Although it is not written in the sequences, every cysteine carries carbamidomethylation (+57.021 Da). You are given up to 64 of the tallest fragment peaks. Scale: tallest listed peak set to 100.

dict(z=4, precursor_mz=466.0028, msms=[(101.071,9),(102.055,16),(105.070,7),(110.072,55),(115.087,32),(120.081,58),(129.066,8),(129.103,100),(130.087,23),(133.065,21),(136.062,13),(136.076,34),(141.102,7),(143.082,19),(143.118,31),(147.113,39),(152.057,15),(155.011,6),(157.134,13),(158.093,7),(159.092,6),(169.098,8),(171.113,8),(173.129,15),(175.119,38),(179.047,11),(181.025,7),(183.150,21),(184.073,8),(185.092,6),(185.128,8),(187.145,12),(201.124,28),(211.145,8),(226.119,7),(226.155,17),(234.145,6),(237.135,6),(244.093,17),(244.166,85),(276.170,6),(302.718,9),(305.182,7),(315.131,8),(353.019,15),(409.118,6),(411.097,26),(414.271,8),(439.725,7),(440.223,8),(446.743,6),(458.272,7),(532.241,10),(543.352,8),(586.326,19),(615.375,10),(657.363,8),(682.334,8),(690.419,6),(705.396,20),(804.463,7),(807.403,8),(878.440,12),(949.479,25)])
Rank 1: AAFKPAYEAIAAAGDAVPK [high]
PTMs: none | Elemental formula: C86H133N21O25 | Error: +2.1 ppm | Intensity explained: 48% | Cleavages seen: 7 of 18 | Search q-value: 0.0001
Labelled peaks:
- 147.113: y1
- 244.166: y2
- 414.271: y4
- 657.363: y7
- 143.082: b2
- 878.440: b8
- 439.725: b8^2+
- 949.479: b9
- 129.103: y1-18
- 130.087: y1-17
- 226.155: y2-18
- 115.087: a2
- 244.093: int(AGD)
- 315.131: int(AAGD)
- 532.241: int(PAYEA)
- 102.055: immonium E
- 120.081: immonium F
- 136.076: immonium Y
- 440.223: b8^2+ 13C

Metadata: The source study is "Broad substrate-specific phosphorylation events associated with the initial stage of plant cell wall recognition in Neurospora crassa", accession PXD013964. Source species: Neurospora crassa. Recorded for this sample: strain: FGSC 2489; genotype: wild type; medium: Vogel's salts, pre-grown on 2% sucrose; treatment: glucomannodextrins; dose: 2 mM; time: 2 minute; extract: IMAC phosphopeptide enrichment. Cleavage enzyme: trypsin. The instrument used was Q Exactive.